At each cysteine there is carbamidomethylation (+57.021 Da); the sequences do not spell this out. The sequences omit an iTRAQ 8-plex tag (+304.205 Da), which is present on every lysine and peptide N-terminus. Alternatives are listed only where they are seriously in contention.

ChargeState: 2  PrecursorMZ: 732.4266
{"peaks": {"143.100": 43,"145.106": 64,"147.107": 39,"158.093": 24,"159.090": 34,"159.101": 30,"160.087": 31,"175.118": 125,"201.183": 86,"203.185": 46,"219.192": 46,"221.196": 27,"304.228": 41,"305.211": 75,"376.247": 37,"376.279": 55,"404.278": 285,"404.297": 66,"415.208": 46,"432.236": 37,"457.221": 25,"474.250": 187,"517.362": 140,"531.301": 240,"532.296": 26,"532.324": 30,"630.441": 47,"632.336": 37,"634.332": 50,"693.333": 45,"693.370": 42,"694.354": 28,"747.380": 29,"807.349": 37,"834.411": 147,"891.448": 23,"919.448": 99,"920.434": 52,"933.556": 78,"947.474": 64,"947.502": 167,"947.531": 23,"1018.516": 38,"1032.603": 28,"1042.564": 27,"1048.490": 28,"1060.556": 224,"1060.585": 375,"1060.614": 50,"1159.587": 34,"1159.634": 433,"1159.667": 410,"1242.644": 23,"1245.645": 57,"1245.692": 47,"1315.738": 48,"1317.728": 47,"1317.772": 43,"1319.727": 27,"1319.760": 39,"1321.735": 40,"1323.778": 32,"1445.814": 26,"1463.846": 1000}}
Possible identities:
- VLISTDVWAR [very strong, 99%]
Modified residues: only the fixed ones; Error: -4.4 ppm; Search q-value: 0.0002; Neutral mass: 1462.839 Da
Ions assigned: 1463.846 -> parent+, 1060.585 -> y9+, 404.278 -> b1+, 531.301 -> y4+, 474.250 -> y8++, 947.502 -> y8+, 834.411 -> y7+, 517.362 -> b2+, 175.118 -> y1+, 933.556 -> b6+, 305.211 -> intact tag, 376.279 -> a1+, 630.441 -> b3+, 415.208 -> y3-NH3+, 432.236 -> y3+, 159.090 -> imm W, 747.380 -> y6+, 1042.564 -> y9-H2O+, 158.093 -> y1-NH3+

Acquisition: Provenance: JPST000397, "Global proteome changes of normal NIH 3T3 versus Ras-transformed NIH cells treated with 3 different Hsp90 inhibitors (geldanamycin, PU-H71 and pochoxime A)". The sample analysed here came from Mus musculus. Sample conditions: material: cultured fibroblast cells; time: 24 h treatment; medium: DMEM with 10% fetal bovine serum; mixed in run: normal NIH-3T3 and Ras-transformed NIH-3T3 cells treated with vehicle (DMSO), geldanamycin, PU-H71 or pochoxime A. Digestion was done with trypsin. Spectrometer: TripleTOF 5600.